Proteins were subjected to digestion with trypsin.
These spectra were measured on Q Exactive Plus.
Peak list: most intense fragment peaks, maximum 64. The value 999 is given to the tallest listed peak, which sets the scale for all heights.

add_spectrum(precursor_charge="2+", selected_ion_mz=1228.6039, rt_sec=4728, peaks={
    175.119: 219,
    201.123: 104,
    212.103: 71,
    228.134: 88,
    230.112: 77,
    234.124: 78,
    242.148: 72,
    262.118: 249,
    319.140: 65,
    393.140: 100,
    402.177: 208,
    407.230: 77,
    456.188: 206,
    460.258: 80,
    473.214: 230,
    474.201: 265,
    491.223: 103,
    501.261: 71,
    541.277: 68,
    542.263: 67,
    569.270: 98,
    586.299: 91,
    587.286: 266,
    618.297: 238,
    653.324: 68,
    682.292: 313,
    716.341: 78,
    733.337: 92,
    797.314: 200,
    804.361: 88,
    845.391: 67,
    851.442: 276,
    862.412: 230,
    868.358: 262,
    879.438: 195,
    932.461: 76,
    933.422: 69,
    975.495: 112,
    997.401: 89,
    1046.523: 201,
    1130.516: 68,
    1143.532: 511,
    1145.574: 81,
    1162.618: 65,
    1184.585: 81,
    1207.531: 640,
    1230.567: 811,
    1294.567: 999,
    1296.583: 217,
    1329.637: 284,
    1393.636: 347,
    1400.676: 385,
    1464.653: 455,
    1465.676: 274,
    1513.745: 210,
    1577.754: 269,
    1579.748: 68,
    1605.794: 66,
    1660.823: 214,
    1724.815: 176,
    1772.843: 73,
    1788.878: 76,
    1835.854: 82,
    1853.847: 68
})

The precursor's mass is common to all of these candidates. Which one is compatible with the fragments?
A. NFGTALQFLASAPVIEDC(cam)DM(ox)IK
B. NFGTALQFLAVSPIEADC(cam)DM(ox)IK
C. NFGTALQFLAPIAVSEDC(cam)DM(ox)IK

Candidate B. The b and y ion matches total 11 for A, 16 for B and 12 for C.

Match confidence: 90%
Interpreted peaks:
internal-GTA-H2O: 212.103
internal-GTA: 230.112
a2+: 234.124
internal-LQ: 242.148
b2+: 262.118
b3+: 319.140
b4-H2O+: 402.177
y3+: 407.230
internal-ALQF: 460.258
b5-H2O+: 473.214
b5-NH3+: 474.201
b5+: 491.223
b6-H2O+: 586.299
b6-NH3+: 587.286
y5+: 682.292
y6+: 797.314
a8+: 851.442
b8-NH3+: 862.412
y7+: 868.358
b8+: 879.438
b9-NH3+: 975.495
y8+: 997.401
b10-NH3+: 1046.523
y10-CH4SO+: 1143.532
b11+: 1162.618
y10+: 1207.531
y11-CH4SO+: 1230.567
y11+: 1294.567
y12-CH4SO+: 1329.637
y12+: 1393.636
y13-CH4SO+: 1400.676
y13+: 1464.653
y14-CH4SO+: 1513.745
y14+: 1577.754
y15-CH4SO+: 1660.823
y15+: 1724.815
y16-CH4SO+: 1788.878
y16-NH3+: 1835.854